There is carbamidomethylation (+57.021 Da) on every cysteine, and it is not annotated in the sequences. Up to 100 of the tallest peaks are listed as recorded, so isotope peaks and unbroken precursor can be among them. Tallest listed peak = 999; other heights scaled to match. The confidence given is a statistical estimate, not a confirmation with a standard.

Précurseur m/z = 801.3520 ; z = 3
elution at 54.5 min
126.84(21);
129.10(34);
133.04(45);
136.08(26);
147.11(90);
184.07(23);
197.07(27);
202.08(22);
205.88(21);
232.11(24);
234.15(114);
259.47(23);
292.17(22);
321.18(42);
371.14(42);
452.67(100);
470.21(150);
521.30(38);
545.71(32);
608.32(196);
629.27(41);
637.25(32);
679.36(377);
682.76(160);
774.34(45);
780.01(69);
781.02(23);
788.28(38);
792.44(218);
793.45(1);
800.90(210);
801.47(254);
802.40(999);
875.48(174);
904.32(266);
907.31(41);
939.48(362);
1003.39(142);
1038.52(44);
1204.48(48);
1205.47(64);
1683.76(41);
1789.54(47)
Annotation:
m/z 147.11: y1
m/z 234.15: y2
m/z 321.18: y3
m/z 521.30: y5
m/z 608.32: y6
m/z 679.36: y7
m/z 792.44: y8
m/z 939.48: y9
m/z 629.27: b5
m/z 904.32: b7
m/z 452.67: b7++
m/z 1003.39: b8
m/z 545.71: b9++
m/z 1204.48: b10
m/z 682.76: b11++
m/z 129.10: y1-H2O
m/z 875.48: y9-CH4SO
m/z 184.07: internal SN-H2O
m/z 202.08: internal SN
m/z 133.04: Imm-C(cam)
m/z 793.45: y8 isotope
Candidates:
- MREPDCDVSNCVM(ox)IASTVSSK: 99%
Precursor mass error: -1.7 ppm; Taxon: Drosophila melanogaster; Residues the ladder does not order: M1-D5, C6-D7, T17-V18

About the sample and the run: The sample is from Drosophila melanogaster. The sample: strain: w1118; material: sperm from seminal vesicles; time: 7 days old; medium: cornmeal medium. The peptides come from proteins digested with trypsin. The mass spectrometer used for acquisition was Q Exactive.